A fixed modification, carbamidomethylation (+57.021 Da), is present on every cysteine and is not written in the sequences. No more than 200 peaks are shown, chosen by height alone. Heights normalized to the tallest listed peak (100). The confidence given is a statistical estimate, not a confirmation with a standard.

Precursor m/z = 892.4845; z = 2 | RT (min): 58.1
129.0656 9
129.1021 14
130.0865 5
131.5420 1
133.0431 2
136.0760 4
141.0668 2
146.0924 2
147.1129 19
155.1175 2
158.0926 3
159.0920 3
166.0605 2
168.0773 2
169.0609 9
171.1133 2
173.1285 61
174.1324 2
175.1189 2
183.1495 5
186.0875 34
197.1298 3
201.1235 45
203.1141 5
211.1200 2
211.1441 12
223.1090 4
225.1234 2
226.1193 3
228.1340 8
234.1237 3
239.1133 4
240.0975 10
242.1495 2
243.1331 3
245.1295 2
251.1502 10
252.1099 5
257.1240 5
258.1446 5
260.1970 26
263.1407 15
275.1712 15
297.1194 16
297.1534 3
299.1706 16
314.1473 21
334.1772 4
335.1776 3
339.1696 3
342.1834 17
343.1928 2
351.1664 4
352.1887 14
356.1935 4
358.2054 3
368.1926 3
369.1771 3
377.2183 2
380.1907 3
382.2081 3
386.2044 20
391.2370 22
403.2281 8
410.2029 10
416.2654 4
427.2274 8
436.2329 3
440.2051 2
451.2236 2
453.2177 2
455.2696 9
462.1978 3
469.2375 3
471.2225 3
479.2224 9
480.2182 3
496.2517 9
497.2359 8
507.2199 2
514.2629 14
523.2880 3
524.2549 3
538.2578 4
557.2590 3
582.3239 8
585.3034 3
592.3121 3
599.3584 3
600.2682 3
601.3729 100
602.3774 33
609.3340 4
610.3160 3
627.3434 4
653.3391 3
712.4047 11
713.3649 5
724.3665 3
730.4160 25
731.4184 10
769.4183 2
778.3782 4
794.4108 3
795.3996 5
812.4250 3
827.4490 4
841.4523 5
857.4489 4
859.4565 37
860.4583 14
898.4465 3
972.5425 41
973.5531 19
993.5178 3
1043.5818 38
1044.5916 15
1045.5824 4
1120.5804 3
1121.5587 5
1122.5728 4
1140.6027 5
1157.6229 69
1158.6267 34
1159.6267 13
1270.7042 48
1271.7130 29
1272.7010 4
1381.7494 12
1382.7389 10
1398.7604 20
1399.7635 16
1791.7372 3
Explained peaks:
y1 147.1129
y2 260.1970
y3 391.2370
y5 601.3729
y6 730.4160
y7 859.4565
y8 972.5425
y9 1043.5818
y10 1157.6229
y11 1270.7042
y12 1398.7604
b2 201.1235
b3 258.1446
b4 386.2044
b5 514.2629
b6 627.3434
b8 812.4250
y1-18 129.1021
y1-17 130.0865
y6-18 712.4047
y7-18 841.4523
y10-17 1140.6027
y12-17 1381.7494
b4-18 368.1926
b4-17 369.1771
b5-18 496.2517
b5-17 497.2359
b6-18 609.3340
b6-17 610.3160
b7-17 724.3665
b8-18 794.4108
b8-17 795.3996
a2 173.1285
a4 358.2054
internal-GQ-28 158.0926
internal-LG 171.1133
internal-PL-28 183.1495
internal-GQ 186.0875
internal-PL 211.1441
internal-LE-18 225.1234
internal-LN 228.1340
internal-QL 242.1495
internal-LE 243.1331
internal-LM 245.1295
internal-QQ 257.1240
internal-LGQ 299.1706
internal-GQQ 314.1473
internal-PLM 342.1834
internal-QLN 356.1935
internal-LGQQ 427.2274
internal-PLML 455.2696
a2 13C 174.1324
y5 13C 602.3774
y6 13C 731.4184
y7 13C 860.4583
y8 13C 973.5531
y9 13C 1044.5916
y10 13C 1158.6267
y10 13C2 1159.6267
y11 13C 1271.7130
y12 13C 1399.7635
Potential peptides:
#1 SLGQQLNALEEPLMLK, 99%
Mods: none
Calculated monoisotopic mass: 1782.9550 Da
Intensity explained: 76%
Bond coverage: 13 of 15
Protein's organism: Helicobacter pylori
Neutral mass: 1782.954 Da
Order not shown by the fragments: S1-L2, P12-L13

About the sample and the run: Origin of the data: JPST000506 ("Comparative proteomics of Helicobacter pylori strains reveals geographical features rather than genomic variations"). Proteins were digested with trypsin.